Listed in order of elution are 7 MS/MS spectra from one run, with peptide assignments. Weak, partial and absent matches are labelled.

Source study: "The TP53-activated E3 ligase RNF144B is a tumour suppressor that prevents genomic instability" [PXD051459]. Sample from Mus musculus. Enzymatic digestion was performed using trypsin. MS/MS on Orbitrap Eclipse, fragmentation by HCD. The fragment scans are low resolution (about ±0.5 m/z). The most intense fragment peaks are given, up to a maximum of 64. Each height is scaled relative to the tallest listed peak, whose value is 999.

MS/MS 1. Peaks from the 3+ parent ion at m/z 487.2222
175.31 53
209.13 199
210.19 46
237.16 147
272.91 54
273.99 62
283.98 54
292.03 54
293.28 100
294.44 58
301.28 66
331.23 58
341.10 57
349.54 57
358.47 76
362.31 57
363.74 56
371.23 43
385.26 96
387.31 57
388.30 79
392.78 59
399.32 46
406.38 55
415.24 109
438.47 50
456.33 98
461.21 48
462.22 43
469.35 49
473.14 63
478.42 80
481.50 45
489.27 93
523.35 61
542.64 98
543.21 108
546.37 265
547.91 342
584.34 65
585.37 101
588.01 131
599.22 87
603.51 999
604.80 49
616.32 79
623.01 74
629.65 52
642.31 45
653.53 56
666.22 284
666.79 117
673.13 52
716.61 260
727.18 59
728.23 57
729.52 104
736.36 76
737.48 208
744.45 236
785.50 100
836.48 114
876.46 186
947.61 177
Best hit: GASC[Carbamidomethyl]HAC[Carbamidomethyl]IGGTNVR [almost certain, 99%]
Cleavage: one end was not made by the enzyme
Assignments:
mz,ion
603.51,y6
546.37,y5
716.61,y7
744.45,b7
876.46,y8
947.61,y9
666.79,y12^2+
543.21,y10^2+
489.27,y4
388.30,y3
623.01,y11^2+
584.34,b6
175.31,y1

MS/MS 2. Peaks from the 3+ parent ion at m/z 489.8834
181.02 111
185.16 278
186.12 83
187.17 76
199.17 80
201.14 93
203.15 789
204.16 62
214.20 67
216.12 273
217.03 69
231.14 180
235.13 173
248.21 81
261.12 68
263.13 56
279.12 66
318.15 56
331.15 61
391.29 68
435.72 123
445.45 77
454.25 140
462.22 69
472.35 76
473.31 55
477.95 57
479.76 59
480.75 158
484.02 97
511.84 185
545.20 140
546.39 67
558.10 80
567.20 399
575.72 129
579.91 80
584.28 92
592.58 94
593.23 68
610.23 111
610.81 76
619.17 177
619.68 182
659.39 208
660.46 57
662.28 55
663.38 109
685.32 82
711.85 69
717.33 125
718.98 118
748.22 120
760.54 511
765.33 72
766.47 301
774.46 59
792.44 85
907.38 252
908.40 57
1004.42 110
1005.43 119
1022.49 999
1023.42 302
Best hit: VMSQN[Deamidated]FTNC[Carbamidomethyl]HTK [almost certain, 98%]
Assignments:
mz,ion
1022.49,y8
203.15,a2
760.54,y6
1023.42,y8 isotope
907.38,y7
659.39,y5
511.84,y8^2+
619.68,y10^2+
231.14,b2
454.25,y7^2+
545.20,y4
575.72,y9^2+
1005.43,y8-NH3
484.02,precursor-H2O^3+
248.21,y2
462.22,b8^2+
546.39,y4 isotope
908.40,y7 isotope
660.46,y5 isotope
318.15,b3

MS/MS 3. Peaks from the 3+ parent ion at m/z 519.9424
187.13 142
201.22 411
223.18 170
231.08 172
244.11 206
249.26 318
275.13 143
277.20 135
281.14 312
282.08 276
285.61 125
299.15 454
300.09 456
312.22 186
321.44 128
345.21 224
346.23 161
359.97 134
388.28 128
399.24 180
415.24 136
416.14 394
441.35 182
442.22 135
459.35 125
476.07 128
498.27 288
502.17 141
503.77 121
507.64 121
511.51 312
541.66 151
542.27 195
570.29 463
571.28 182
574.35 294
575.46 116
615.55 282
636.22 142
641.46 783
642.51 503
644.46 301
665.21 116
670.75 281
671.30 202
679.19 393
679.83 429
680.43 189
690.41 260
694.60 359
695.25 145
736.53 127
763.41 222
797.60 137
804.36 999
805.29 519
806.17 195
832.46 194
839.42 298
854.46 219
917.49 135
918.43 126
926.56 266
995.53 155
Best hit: KGAAIEALN[Deamidated]DGELQK [highly likely, 95%]
Assignments:
mz,ion
804.36,y7
641.46,b7
805.29,y7 isotope
570.29,b6
574.35,y5
345.21,y6^2+
671.30,y6-H2O
571.28,b6 isotope
441.35,b5
275.13,y2
917.49,y8
321.44,b7^2+
388.28,y3
459.35,y8^2+
575.46,y5 isotope

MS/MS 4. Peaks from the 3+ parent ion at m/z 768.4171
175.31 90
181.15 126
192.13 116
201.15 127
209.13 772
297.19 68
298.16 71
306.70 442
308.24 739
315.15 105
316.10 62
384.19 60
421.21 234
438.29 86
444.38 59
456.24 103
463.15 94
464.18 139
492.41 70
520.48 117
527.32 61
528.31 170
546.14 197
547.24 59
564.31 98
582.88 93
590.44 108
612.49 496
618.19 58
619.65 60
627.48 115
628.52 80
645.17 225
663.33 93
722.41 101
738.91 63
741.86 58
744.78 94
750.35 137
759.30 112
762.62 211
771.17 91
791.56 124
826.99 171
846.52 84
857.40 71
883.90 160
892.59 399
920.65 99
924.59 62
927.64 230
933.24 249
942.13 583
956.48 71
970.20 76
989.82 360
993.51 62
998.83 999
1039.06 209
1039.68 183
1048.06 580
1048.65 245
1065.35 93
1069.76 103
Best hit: AHVIVMAATNRPN[Deamidated]SIDPALRR [highly likely, 90%]
Assignments:
mz,ion
998.83,y18^2+
209.13,b2
308.24,b3
942.13,y17^2+
1048.06,y19^2+
612.49,y5
306.70,y5^2+
892.59,y16^2+
989.82,y18-H2O^2+
933.24,y17-H2O^2+
927.64,y8
762.62,precursor-H2O^3+
826.99,y15^2+
528.31,y14^3+
181.15,a2
791.56,y14^2+
520.48,b5
722.41,b7
582.88,b11^2+
1065.35,b20^2+
175.31,y1
846.52,b16^2+
492.41,a5
444.38,y3

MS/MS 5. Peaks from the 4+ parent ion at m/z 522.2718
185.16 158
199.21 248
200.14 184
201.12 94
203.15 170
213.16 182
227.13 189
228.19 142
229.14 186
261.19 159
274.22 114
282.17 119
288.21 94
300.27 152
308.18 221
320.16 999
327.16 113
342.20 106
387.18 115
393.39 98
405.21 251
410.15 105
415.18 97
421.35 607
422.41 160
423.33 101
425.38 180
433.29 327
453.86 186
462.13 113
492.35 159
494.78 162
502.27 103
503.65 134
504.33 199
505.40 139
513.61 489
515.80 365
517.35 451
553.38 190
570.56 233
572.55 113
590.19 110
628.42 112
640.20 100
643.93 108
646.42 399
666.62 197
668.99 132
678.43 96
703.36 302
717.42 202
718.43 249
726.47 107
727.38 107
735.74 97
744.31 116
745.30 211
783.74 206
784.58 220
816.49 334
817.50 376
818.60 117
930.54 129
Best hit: HGLLVPNN[Deamidated]TTDQELQHIR [more likely than not, 65%]; else HGLLVPN[Deamidated]NTTDQELQHIR [less likely, 20%]; else HGLLVPNNTTDQ[Deamidated]ELQHIR [less likely, 5%]
Positional isomers that this scan does not fully resolve.
Assignments (top candidate):
mz,ion
421.35,b4
646.42,b12^2+
515.80,b10-H2O^2+
570.56,y9^2+
308.18,b3
666.62,y5
553.38,y4
425.38,y3
422.41,b4 isotope
735.74,y12^2+
678.43,y11^2+
288.21,y2

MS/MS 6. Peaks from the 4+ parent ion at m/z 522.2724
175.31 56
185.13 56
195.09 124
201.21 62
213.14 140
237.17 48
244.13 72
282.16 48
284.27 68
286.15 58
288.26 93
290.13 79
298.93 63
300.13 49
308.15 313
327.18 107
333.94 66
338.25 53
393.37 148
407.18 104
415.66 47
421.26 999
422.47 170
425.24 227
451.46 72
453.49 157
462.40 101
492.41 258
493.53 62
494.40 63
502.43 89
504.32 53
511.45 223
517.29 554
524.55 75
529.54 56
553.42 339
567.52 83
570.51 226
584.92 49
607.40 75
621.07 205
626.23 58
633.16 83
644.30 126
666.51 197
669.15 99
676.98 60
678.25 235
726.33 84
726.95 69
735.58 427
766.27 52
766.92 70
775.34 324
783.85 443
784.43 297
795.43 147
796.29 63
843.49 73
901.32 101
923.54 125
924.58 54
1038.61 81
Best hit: HGLLVPNN[Deamidated]TTDQELQHIR [more likely than not, 70%]; else HGLLVPN[Deamidated]NTTDQELQHIR [less likely, 25%]
Positional isomers that this scan does not fully resolve.
Assignments (top candidate):
mz,ion
421.26,b4
783.85,y13^2+
735.58,y12^2+
553.42,y4
308.15,b3
678.25,y11^2+
425.24,y3
570.51,y9^2+
621.07,y10^2+
666.51,y5
795.43,y6
213.14,y3^2+
923.54,y7
195.09,b2
407.18,y3-H2O
462.40,y7^2+
288.26,y2
726.33,y12-H2O^2+
1038.61,y8
290.13,b3-H2O
796.29,y6 isotope
924.58,y7 isotope

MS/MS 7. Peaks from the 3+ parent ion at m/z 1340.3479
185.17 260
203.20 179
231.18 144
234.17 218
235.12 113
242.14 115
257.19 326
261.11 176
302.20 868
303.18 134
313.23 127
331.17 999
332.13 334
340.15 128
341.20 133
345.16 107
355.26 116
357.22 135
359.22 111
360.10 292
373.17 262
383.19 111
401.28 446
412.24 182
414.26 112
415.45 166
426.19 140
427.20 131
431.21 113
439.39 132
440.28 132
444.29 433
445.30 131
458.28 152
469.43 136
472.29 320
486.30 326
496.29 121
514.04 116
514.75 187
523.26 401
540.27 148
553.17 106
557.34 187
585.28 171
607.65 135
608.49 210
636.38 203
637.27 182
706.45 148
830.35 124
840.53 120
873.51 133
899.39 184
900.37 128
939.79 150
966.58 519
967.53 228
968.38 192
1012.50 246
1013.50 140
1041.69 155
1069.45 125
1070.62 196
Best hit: GIMVLAGDTLPIEVYC[Carbamidomethyl]HLPVLC[Carbamidomethyl]EDQNLPYVYIPSK selected as M+2 [highly likely, 90%]
Assignments:
mz,ion
331.17,y3
302.20,b3
966.58,y8
401.28,b4
444.29,y4
486.30,a5 or b10^2+
967.53,y8 isotope
234.17,y2
557.34,a6
585.28,b6
706.45,y6
445.30,y4 isotope
313.23,y3-H2O
496.29,b5-H2O